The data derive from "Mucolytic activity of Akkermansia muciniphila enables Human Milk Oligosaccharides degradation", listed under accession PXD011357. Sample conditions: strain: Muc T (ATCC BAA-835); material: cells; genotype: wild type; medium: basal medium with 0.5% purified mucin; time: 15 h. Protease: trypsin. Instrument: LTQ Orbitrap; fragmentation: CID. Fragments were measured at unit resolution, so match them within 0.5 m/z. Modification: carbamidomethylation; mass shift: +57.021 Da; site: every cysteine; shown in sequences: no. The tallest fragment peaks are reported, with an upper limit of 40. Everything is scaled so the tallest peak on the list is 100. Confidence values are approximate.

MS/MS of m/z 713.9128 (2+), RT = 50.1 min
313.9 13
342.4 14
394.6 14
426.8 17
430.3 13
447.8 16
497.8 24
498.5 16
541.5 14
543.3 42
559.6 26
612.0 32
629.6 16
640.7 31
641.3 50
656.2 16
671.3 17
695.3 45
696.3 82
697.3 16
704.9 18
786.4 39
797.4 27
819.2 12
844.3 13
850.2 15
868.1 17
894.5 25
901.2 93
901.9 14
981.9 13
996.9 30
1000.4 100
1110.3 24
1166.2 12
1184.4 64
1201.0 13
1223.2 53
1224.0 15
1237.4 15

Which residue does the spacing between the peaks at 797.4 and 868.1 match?
A difference of 70.7 is observed; it matches alanine (A), residue mass 71.0.

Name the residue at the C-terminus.
Lysine [K].

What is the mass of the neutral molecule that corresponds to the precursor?
1425.811 Da, which is the difference m/z − 1.00728 multiplied by 2.

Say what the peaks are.
430.3 y4; 786.4 y8; 901.2 y9; 1000.4 y10; 1184.4 y12; 313.9 b3; 641.3 b6; 797.4 b8; 868.1 b9; 1110.3 b11; 850.2 b9-H2O; 704.9 precursor-H2O++

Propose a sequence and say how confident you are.
* LEALVDGVAEILGK (almost certain, 99%)

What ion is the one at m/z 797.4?
Peak m/z 797.4 -> b8: the first 8 residues (LEALVDGV), charge 1+.

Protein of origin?
Tubulin/FtsZ GTPase (Amuc_0152, B2ULV2), residues 280 to 293.

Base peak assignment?
m/z 1000.4 is labelled y10, which refers to the last 10 residues (VDGVAEILGK), charge 1+.

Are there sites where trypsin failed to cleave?
None were missed.